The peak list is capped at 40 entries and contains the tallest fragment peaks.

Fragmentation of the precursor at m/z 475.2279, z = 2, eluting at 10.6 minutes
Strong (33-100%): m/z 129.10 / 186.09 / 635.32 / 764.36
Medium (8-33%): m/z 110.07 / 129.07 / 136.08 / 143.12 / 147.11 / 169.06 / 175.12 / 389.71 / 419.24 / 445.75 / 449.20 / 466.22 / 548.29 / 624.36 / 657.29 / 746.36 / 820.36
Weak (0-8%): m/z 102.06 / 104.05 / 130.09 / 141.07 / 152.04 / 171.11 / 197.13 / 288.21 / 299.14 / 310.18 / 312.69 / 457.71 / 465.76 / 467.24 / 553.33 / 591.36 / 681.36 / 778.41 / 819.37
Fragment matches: 175.12 -> y1 +R, 288.21 -> y2 +L, 419.24 -> y3 +M, 548.29 -> y4 +E, 635.32 -> y5 +S, 764.36 -> y6 +E, 186.09 -> b2 +GQ, 746.36 -> y6-H2O, 169.06 -> b2-NH3, 466.22 -> parent-H2O++, 102.06 -> Imm-E, 104.05 -> Imm-M
Top candidate: GQESEMLR, 0.99
Modifications: none | Elemental formula: C37H64N12O15S | Calculated monoisotopic mass: 948.4335 Da | Backbone bonds with an ion: 6 of 7 | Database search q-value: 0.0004 | Source protein: Polysaccharide biosynthesis protein (DEACI_0991, A0A8S0W239) | Protein's organism: Acididesulfobacillus acetoxydans | Precursor neutral mass: 948.441 Da | Order not shown by the fragments: G1-Q2

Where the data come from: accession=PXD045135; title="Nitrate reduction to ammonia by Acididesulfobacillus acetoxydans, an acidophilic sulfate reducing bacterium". Organism: Acididesulfobacillus acetoxydans. Conditions of this sample: strain: DSM 29876; material: cells; medium: anoxic basal medium with glycerol and yeast extract; time: mid-exponential phase; treatment: sulfate as electron acceptor (20 mM sulfate). For digestion, trypsin was used. The fragmentation method was HCD, and the measurements were made on Orbitrap Exploris 480.